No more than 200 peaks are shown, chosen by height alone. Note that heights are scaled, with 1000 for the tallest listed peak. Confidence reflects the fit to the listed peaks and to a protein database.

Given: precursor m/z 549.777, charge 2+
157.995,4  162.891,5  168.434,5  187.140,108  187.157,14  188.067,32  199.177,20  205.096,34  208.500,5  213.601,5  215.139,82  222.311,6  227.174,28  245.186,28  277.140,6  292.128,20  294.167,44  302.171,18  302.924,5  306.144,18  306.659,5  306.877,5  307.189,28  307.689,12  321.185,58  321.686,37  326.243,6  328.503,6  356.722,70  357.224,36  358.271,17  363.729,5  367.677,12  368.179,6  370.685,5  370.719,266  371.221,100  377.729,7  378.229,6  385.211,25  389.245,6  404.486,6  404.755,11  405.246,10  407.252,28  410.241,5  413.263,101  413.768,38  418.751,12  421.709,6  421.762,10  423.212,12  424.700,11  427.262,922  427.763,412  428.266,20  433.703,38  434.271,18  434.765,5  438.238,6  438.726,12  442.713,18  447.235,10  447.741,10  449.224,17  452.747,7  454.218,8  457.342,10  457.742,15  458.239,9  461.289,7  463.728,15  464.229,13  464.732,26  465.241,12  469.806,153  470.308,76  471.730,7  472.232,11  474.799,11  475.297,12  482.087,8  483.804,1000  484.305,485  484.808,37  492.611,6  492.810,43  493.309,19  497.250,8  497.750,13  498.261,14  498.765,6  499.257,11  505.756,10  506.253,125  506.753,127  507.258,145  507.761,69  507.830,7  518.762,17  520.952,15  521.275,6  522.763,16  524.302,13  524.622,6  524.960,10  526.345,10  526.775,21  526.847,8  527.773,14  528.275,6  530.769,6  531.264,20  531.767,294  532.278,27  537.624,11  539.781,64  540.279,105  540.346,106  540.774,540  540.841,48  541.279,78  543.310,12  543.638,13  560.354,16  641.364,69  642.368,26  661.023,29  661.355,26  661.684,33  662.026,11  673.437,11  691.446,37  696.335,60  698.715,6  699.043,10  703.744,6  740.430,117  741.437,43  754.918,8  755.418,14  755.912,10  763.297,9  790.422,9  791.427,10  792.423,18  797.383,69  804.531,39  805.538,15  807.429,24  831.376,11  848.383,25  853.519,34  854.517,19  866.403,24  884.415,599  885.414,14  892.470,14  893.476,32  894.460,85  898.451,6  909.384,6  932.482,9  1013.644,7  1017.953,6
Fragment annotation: 205.096 is y1 +W | 292.128 is y2 +S | 696.335 is y5 +FKE | 797.383 is y6 +T | 884.415 is y7 +S | 442.713 is y7(2+) | 499.257 is y8(2+) +L | 215.139 is b2 +TL | 302.171 is b3 +S | 807.429 is b7 | 894.460 is b8 +S | 531.264 is y4-18 | 866.403 is y7-18 | 433.703 is y7-18(2+) | 385.211 is b4-18 | 532.278 is b5-18 | 661.355 is b6-17 | 438.726 is b8-18(2+) | 540.774 is precursor-18(2+) | 541.279 is precursor-18(2+)+i | 885.414 is y7+i
Suggested sequence: TLSTFKESW (99%)
Modified residues: none
Formula: C51H75N11O16
Intensity explained: 21%
Cleavages seen: 6 of 8
Protein: Transmembrane protein 35B (TMEM35B, Q8NCS4)
Location: 145-153
Protein's organism: Homo sapiens
Stretches of unproven order: F5-E7

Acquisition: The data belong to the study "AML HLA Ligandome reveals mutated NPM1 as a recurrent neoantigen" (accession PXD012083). Sample from Homo sapiens. Experimental condition: material: peripheral blood mononuclear cells; clinical group: acute myeloid leukemia; extract: HLA-bound peptides (immunoprecipitation). Protease digestion: not performed. Fragmented using CID.